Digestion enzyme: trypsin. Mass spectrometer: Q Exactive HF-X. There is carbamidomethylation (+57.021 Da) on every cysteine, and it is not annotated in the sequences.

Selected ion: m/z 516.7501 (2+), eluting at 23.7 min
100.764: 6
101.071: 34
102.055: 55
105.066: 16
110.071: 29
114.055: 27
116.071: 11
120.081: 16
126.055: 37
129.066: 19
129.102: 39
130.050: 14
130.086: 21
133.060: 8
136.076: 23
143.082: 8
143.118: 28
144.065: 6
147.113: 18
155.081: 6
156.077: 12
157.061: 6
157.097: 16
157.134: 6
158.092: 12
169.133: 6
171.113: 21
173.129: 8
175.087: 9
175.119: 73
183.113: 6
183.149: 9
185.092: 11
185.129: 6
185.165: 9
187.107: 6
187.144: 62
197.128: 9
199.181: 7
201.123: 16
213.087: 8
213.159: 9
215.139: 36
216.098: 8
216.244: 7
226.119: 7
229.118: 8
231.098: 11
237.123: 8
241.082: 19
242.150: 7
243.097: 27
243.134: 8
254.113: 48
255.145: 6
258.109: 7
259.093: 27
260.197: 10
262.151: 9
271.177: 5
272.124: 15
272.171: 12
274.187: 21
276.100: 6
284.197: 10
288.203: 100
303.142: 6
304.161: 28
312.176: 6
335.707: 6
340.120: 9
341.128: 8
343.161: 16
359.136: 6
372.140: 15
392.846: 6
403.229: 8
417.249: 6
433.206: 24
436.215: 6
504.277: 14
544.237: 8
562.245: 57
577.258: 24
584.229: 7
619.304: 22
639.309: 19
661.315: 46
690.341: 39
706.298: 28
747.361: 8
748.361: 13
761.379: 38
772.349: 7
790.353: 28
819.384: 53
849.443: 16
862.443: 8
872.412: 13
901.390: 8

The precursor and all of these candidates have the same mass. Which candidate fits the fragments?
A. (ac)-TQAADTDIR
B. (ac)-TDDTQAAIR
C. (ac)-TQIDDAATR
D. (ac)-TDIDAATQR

(A)
For the b and y ions, the match counts are 10 for A, 4 for B, 4 for C and 4 for D.

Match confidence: confident
Annotation:
y2 288.203
y1 175.119
b2-H2O 254.113
y6 690.341
y7 761.379
imm(Q) 101.071
y5 619.304
b3 343.161
b2 272.124
y4 504.277
y8-NH3 872.412
y1-NH3 158.092
a1 116.071
y3 403.229
int. AAD 258.109
b1 144.065
y8-H2O++ 436.215
y2-NH3 271.177